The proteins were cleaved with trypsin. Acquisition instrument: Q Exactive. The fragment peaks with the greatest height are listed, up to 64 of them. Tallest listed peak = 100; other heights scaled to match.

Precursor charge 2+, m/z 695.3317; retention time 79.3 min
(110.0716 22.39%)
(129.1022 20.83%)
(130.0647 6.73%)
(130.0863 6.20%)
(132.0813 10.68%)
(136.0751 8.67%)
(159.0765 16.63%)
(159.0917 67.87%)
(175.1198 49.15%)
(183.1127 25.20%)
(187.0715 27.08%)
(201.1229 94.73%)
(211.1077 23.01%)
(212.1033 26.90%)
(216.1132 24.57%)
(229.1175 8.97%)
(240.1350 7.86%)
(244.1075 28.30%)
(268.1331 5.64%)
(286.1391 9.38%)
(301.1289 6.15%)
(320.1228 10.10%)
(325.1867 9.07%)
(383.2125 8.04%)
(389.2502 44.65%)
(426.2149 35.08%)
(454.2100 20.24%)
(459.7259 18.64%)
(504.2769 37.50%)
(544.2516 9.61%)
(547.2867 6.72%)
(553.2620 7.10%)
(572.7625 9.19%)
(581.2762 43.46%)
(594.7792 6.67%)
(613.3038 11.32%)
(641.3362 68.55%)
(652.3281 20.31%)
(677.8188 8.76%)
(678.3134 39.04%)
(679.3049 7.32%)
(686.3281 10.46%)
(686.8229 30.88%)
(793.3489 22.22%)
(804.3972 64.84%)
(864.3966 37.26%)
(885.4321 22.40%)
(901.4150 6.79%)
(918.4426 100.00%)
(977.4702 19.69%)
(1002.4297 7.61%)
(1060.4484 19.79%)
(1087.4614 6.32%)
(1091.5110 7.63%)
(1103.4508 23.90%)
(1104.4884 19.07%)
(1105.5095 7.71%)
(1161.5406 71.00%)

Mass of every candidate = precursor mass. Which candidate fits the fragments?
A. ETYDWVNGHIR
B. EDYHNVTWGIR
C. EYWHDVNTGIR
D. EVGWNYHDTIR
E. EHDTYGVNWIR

EVGWNYHDTIR, listed as D. Compare the matched b and y ions: 1 for A, 1 for B, 1 for C, 11 for D and 1 for E.

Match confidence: confident, 99%
Marked peaks: 110.0716 = imm(H) | 136.0751 = imm(Y) | 159.0917 = imm(W) | 175.1198 = y(1) | 201.1229 = a(2) | 211.1077 = b(2)-H2O | 216.1132 = internal-GW-CO | 229.1175 = b(2) | 244.1075 = internal-GW | 286.1391 = b(3) | 301.1289 = internal-WN | 389.2502 = y(3) | 454.2100 = b(4)-H2O | 459.7259 = y(7)++ | 504.2769 = y(4) | 544.2516 = y(8)-NH3++ | 572.7625 = y(9)-NH3++ | 581.2762 = y(9)++ | 641.3362 = y(5) | 686.3281 = prec-H2O++ | 686.8229 = prec-NH3++ | 804.3972 = y(6) | 901.4150 = y(7)-NH3 | 918.4426 = y(7) | 1161.5406 = y(9)